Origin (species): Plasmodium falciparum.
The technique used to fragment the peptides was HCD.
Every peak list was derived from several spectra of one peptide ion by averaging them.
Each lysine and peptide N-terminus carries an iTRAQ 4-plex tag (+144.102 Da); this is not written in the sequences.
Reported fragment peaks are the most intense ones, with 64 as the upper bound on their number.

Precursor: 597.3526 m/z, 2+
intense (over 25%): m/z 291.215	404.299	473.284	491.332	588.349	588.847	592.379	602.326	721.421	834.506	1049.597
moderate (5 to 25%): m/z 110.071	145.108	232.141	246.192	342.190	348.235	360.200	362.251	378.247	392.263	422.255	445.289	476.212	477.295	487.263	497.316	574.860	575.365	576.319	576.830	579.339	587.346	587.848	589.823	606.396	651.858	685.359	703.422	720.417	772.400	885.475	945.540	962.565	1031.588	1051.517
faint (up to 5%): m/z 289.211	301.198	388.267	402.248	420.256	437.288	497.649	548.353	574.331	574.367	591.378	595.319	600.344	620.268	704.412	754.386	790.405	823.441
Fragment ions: 291.215 [y1] | 404.299 [y2] | 491.332 [y3] | 592.379 [y4] | 721.421 [y5] | 834.506 [y6] | 962.565 [y7] | 232.141 [b1] | 360.200 [b2] | 473.284 [b3] | 602.326 [b4] | 790.405 [b6] | 574.367 [y4-18] | 945.540 [y7-17] | 342.190 [b2-18] | 685.359 [b5-18] | 772.400 [b6-18] | 885.475 [b7-18] | 445.289 [a3] | 574.331 [a4] | 588.349 [p-18^2+] | 145.108 [tag ion] | 588.847 [p-18^2+ isotope]
Ranking:
* SQLETSLK: 0.99
PTMs: only the fixed ones | Order taken from the database: none